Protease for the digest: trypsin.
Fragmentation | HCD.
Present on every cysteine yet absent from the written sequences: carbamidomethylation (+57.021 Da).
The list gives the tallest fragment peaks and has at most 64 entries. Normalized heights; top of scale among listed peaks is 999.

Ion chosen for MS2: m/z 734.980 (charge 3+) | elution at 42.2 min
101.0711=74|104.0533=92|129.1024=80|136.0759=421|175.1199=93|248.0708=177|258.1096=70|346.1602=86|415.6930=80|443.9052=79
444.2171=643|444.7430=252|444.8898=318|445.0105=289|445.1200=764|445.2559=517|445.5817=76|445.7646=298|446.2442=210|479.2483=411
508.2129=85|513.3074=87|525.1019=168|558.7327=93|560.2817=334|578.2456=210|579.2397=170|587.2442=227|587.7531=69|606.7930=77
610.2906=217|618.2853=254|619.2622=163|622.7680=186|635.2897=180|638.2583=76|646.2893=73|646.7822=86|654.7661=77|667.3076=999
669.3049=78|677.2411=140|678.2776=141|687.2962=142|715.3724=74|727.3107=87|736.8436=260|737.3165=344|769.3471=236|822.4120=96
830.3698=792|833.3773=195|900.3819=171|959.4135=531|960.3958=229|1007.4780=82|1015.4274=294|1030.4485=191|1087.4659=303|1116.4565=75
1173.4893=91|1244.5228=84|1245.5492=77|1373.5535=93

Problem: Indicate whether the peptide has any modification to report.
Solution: No, there is none to report.

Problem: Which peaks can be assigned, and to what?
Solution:
101.07  immonium Q
104.05  immonium M
129.10  y1-18
136.08  immonium Y
258.11  int QE
415.69  y8(2+)
479.25  y5
508.21  b9(2+)
558.73  b10(2+)
578.25  b11-18(2+)
587.24  b11(2+)
610.29  y6
622.77  b12(2+)
667.31  y7
678.28  b13-18(2+)
687.30  b13(2+)
769.35  b7
830.37  y8
900.38  b8
959.41  y9
1015.43  b9
1030.45  y10
1087.47  y11
1116.46  b10
1173.49  b11
1244.52  b12
1373.55  b13

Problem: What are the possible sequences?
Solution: VSTHSQEMDTGAEYGMGSSTK
Probability: 0.99

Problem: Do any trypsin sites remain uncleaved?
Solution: None present.